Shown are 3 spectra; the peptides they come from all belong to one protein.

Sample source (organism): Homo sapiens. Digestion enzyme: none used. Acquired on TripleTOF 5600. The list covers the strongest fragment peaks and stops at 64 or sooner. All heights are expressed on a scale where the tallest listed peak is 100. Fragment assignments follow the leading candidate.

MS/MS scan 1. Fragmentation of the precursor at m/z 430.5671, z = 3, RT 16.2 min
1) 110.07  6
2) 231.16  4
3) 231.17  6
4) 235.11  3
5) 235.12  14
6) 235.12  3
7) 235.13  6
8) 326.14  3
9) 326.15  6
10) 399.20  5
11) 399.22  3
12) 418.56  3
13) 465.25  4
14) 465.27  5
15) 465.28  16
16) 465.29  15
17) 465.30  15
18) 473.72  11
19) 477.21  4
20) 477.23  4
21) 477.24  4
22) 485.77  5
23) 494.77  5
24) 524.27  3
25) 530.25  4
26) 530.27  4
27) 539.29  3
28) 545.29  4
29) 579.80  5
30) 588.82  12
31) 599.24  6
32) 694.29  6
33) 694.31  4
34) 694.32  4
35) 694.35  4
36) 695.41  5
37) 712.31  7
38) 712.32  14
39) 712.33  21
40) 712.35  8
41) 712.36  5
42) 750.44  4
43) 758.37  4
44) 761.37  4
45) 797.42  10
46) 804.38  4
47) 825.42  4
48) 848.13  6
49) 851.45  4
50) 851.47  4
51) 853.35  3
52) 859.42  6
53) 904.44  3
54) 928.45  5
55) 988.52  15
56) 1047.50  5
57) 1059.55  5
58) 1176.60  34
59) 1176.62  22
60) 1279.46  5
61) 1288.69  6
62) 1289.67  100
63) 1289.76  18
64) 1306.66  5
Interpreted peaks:
- 110.07: imm H
- 231.17: y2
- 326.15: STH internal
- 465.28: y4
- 485.77: y9-H2O^2
- 494.77: y9^2
- 530.27: b10^2
- 545.29: y10^2
- 579.80: y11-H2O^2
- 588.82: y11^2
- 694.32: b7-H2O
- 712.32: b7
- 750.44: y7
- 797.42: a8
- 825.42: b8
- 851.47: y8
- 904.44: b9-H2O
- 988.52: y9
- 1059.55: b10
- 1176.60: y11
Top candidate: LSTHTDGIPHLV
Estimated probability: 0.99

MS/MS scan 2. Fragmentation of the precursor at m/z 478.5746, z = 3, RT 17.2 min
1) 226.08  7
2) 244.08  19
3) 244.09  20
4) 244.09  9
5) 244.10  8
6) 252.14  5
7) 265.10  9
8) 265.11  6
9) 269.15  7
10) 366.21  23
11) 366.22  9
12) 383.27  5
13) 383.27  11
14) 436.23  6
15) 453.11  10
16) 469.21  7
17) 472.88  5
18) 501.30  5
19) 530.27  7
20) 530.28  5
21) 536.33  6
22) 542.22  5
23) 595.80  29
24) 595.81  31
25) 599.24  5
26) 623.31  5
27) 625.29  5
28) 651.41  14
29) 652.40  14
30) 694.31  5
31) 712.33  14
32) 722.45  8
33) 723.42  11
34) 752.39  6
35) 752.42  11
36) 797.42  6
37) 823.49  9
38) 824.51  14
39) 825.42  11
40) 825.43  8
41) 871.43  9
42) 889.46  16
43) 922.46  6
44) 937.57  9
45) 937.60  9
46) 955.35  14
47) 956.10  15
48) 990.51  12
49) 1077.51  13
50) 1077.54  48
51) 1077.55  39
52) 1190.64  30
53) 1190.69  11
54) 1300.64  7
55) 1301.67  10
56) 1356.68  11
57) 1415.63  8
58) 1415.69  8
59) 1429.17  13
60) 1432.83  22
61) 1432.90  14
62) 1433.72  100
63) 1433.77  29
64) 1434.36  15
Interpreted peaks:
- 226.08: b2-H2O
- 244.09: b2
- 269.15: y2
- 366.21: y3
- 436.23: y8-H2O^2
- 469.21: b9-H2O^2
- 472.88: prec-NH3^3
- 530.27: y10-H2O^2
- 536.33: y5
- 595.81: y11^2
- 752.39: y7
- 871.43: y8-H2O
- 889.46: y8
- 990.51: y9
- 1077.54: y10
- 1190.64: y11
- 1300.64: y12-H2O
- 1301.67: y12-NH3
- 1433.72: prec
Top candidate: DQLSTHTDGIPHL
Estimated probability: 0.99

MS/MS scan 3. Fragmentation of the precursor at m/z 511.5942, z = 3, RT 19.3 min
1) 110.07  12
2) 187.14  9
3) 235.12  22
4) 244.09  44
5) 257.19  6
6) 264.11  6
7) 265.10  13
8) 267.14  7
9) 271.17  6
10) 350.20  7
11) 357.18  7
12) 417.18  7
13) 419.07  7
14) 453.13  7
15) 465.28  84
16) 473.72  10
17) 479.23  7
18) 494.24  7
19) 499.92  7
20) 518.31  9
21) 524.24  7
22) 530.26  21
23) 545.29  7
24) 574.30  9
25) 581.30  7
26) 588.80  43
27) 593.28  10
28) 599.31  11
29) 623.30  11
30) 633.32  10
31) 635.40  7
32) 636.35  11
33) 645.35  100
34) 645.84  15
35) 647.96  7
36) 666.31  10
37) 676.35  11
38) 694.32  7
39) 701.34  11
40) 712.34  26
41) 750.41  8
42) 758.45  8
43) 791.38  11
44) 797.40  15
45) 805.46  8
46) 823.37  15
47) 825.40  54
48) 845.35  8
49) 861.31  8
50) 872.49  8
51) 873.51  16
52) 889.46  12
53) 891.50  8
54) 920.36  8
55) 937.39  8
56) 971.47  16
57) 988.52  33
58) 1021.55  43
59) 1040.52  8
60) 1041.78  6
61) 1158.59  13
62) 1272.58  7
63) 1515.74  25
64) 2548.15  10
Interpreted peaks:
- 244.09: b2
- 357.18: b3
- 465.28: y4
- 545.29: y10^2
- 588.80: y11^2
- 645.35: y12^2
- 645.84: y12^2+i
- 750.41: y7
- 937.39: b9-H2O
- 988.52: y9
- 1158.59: y11-H2O
Top candidate: DQLSTHTDGIPHLV
Estimated probability: 0.99

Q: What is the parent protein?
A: Lymphotoxin-alpha (LTA, P01374).

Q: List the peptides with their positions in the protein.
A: DQLSTHTDGIPHL (179-191), DQLSTHTDGIPHLV (179-192), LSTHTDGIPHLV (181-192).

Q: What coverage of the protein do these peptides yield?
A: Out of 205 residues, 14; that is 7%.